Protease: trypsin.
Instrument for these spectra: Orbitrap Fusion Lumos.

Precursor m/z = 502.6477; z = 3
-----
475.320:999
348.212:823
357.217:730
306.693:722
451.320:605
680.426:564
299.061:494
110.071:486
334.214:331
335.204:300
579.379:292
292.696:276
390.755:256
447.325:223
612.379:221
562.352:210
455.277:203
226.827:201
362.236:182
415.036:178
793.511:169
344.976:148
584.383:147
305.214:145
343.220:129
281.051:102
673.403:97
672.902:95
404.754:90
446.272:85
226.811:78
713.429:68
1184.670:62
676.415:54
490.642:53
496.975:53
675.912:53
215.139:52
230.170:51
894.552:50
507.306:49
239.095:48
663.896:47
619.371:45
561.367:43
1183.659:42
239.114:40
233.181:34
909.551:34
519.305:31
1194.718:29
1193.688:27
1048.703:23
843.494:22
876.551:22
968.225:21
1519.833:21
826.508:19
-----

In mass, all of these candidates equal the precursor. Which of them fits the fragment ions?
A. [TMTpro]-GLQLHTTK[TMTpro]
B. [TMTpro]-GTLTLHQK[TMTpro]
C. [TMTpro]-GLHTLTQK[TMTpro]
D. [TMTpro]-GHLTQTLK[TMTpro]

Candidate C.

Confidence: 0.99
Annotated peaks:
Imm-H: 110.07
internal TL: 215.14
internal HT: 239.11
tag ion: 305.21
b(3)(2+): 306.69
b(4)-H2O(2+): 348.21
b(4)(2+): 357.22
b(1): 362.24
b(5)-H2O(2+): 404.75
a(2): 447.33
y(1): 451.32
b(6)-H2O(2+): 455.28
b(2): 475.32
parent-NH3(3+): 496.98
y(6)-H2O(2+): 507.31
b(7)-H2O(2+): 519.31
y(2)-H2O: 561.37
y(2)-NH3: 562.35
y(2): 579.38
a(3): 584.38
b(3): 612.38
y(3): 680.43
b(4): 713.43
y(4): 793.51
b(5): 826.51
y(5)-H2O: 876.55
y(5): 894.55
b(6)-H2O: 909.55